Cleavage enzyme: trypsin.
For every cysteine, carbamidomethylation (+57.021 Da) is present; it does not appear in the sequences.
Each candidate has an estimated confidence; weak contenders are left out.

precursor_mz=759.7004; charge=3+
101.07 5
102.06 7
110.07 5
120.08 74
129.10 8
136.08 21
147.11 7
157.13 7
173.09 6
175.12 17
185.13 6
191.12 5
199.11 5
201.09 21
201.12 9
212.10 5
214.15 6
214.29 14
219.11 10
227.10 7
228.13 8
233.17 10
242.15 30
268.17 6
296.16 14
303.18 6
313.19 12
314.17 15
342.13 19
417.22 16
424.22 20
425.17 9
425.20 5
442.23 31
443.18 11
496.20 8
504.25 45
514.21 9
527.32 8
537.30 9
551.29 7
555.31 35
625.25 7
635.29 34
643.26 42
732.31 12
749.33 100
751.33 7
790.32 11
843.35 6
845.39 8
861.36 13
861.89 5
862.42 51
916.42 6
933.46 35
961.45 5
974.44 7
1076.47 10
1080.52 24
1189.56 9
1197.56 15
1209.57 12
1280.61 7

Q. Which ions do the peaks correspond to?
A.
y1	175.12
y2	303.18
y3	417.22
y4	504.25
y5	635.29
y6	749.33
y7	862.42
y8	933.46
y9	1080.52
y10	1209.57
y11	1280.61
y15^2+	861.89
b2	201.09
b3	314.17
b4	442.23
b5	555.31
b11	1197.56
y6-NH3	732.31
y7-NH3	845.39
y8-NH3	916.42
b3-H2O	296.16
b4-H2O	424.22
b4-NH3	425.20
b5-H2O	537.30
a1	102.06
a2	173.09
a5	527.32
internal AL-CO	157.13
internal AL	185.13
internal FA-CO	191.12
internal PE-CO	199.11
internal LQ-CO	214.15
internal FA	219.11
internal PE	227.10
internal IN	228.13
internal LQ	242.15
internal ALQ	313.19
internal PED	342.13
internal PEDT	443.18
internal PEDTA	514.21
internal PEDTAE	643.26
immonium Q	101.07
immonium F	120.08

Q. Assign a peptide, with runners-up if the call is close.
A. EALQIPEDTAEFAINMSNQR
Estimated confidence: very strong, 99%